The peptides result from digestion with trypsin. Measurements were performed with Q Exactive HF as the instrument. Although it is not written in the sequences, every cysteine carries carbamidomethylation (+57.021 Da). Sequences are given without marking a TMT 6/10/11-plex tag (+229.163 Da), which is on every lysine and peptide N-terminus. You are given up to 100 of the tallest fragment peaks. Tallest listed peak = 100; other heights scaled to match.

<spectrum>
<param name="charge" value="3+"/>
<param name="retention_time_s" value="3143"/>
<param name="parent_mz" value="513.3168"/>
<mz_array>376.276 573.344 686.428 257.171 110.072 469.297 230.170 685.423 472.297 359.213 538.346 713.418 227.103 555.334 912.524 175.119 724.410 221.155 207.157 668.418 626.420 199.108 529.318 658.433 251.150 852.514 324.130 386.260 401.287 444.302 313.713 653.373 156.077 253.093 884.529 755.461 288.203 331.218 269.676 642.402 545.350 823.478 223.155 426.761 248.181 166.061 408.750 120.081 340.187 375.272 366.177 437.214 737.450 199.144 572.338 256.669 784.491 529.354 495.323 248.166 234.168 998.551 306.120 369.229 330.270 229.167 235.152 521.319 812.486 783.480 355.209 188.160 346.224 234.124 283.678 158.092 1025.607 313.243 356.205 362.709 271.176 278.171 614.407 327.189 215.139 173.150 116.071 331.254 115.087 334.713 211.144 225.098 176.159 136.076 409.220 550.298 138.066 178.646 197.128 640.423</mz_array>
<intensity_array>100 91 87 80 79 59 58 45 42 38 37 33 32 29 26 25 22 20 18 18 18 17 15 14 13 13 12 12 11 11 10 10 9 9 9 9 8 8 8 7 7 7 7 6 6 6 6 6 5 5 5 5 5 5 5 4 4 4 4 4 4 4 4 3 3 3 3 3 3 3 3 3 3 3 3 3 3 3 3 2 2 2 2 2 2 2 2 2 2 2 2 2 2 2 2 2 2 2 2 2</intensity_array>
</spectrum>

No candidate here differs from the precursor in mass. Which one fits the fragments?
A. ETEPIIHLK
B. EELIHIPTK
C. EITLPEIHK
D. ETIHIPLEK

Choice C (EITLPEIHK).

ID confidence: 99%
Peak annotations: y1 = 376.276, b3 = 573.344, b4 = 686.428, y2++ = 257.171, imm(H) = 110.072, whole tag = 230.170, b2 = 472.297, b1 = 359.213, int. PE = 227.103, b3-H2O = 555.334, b6 = 912.524, b4-H2O = 668.418, y3 = 626.420, int. PE-CO = 199.108, a4 = 658.433, int. IH = 251.150, y5 = 852.514, a2 = 444.302, y3++ = 313.713, a6 = 884.529, y4 = 755.461, a1 = 331.218, a3 = 545.350, int. IH-CO = 223.155, y5++ = 426.761, int. LPE = 340.187, y4-H2O = 737.450, y2-H2O = 495.323, y4-H2O++ = 369.229, b5 = 783.480, b7 = 1025.607, int. IT = 215.139, int. LP = 211.144, int. IT-H2O = 197.128